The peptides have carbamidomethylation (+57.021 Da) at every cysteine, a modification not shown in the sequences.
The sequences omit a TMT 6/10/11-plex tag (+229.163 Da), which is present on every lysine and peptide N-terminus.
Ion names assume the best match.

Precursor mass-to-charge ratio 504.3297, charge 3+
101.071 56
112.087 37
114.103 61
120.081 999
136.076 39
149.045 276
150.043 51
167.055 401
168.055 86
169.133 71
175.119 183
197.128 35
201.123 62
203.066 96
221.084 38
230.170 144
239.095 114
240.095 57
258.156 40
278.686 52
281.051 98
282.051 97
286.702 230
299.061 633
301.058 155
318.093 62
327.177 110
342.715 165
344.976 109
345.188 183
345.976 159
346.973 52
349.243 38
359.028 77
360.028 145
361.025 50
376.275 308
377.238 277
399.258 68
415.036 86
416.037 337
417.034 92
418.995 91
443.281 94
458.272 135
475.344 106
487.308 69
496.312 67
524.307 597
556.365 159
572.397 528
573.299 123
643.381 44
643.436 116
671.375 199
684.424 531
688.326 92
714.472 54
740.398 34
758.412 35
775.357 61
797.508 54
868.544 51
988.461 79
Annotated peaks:
- 376.275: y1
- 475.344: y2
- 572.397: y3
- 286.702: y3²⁺
- 643.436: y4
- 714.472: y5
- 443.281: b3
- 556.365: b4
- 684.424: b5
- 797.508: b6
- 868.544: b7
- 101.071: Q immonium
- 230.170: intact tag
Interpretation: VGGLQIAAPVK (prob. 99%)
Elemental formula: C64[13C]8H125N15[15N]2O17
Calculated monoisotopic mass: 1509.9648 Da
Precursor error: +1.6 ppm
Intensity explained: 25%
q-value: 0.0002
Protein match: Malate synthase G (glcB, A0ABX6NK01)
Taxon: Oceanidesulfovibrio marinus
Precursor neutral mass: 1509.967 Da
Residues whose order the peaks leave open: V1-G3

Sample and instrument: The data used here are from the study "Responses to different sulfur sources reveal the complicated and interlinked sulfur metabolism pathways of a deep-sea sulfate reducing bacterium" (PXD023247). Sample from Oceanidesulfovibrio marinus. Conditions of this sample: run type: fraction series; strain: CS1; material: cells. Digestion protease: trypsin. Peptides were fragmented with HCD and the spectra were recorded on Q Exactive Plus.